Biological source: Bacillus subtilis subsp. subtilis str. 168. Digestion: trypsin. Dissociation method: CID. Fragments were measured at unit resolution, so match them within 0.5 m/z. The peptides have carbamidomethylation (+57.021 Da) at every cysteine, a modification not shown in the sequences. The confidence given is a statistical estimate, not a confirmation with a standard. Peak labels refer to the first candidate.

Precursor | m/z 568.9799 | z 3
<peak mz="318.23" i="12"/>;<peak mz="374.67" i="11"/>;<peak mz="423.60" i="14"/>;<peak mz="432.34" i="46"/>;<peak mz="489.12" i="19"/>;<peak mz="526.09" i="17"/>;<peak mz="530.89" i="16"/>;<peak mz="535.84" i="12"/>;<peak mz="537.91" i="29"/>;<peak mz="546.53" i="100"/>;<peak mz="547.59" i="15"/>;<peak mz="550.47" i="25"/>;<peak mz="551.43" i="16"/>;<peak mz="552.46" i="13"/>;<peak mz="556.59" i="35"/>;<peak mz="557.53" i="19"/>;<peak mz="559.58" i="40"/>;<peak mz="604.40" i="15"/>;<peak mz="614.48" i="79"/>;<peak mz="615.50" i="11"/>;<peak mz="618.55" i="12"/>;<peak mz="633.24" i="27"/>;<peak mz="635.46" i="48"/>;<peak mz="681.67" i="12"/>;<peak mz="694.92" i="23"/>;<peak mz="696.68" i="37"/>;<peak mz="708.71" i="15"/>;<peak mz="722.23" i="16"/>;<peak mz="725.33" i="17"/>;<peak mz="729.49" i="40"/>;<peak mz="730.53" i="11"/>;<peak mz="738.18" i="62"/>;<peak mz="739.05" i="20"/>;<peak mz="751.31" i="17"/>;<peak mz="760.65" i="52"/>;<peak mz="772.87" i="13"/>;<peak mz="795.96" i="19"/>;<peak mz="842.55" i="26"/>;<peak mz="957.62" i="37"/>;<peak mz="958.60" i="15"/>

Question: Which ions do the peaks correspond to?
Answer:
mz,ion
318.23,b6(2+)
432.34,b8(2+)
489.12,b9(2+)
535.84,y10(2+)
546.53,b10(2+)
604.40,y11(2+)
614.48,y6
615.50,y6 13C
635.46,b6
694.92,b13(2+)
696.68,y13(2+)
729.49,y7
760.65,y14(2+)
795.96,y15(2+)
842.55,y8
957.62,y9
958.60,y9 13C

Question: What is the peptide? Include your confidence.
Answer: NAKIAHIDIDPAEIGK (prob. 0.99)

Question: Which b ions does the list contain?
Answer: b6, b8, b9, b10 and b13.

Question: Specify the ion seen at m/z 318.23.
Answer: m/z 318.23 is due to b6(2+), that is, the first 6 residues (NAKIAH), charge 2+.